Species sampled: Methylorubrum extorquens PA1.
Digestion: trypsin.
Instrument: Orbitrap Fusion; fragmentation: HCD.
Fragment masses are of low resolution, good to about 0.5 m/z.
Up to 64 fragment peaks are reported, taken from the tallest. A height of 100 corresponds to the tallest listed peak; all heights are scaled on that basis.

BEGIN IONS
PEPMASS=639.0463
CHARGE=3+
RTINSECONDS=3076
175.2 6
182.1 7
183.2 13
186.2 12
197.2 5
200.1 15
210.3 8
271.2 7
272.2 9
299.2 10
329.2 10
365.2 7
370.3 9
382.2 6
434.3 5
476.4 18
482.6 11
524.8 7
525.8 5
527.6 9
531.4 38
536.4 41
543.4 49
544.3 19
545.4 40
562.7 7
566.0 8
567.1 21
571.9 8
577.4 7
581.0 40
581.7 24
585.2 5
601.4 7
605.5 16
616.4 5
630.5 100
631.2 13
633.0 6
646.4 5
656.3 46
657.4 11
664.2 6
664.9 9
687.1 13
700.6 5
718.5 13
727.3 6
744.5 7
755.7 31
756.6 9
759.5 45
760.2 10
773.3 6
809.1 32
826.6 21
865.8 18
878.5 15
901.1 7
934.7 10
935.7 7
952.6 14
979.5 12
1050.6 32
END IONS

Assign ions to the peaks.
y1 (175.2); y5 (543.4); y5^2 (272.2); y6 (656.3); y7 (755.7); y8 (826.6); y9^2 (482.6); y10 (1050.6); y12^2 (631.2); y14^2 (759.5); y15^2 (809.1); y16^2 (865.8); y17^2 (901.1); b3 (186.2); b4 (299.2); b10 (952.6); b11^2 (545.4); b12^2 (581.0); b13^2 (630.5); b14^2 (687.1); b10-H2O (934.7); b11-H2O^2 (536.4); a5 (370.3); y5 iso1 (544.3); y6 iso1 (657.4); y7 iso1 (756.6); b10-H2O iso1 (935.7)

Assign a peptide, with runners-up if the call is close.
GGALVTRPLSHAVLPGITR
Estimated confidence: high, 99%
Runners-up: none found

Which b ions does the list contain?
b3, b4, b10, b11, b12, b13 and b14.

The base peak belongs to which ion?
The ion observed at m/z 630.5 is b13^2. It represents the first 13 residues (GGALVTRPLSHAV), charge 2+.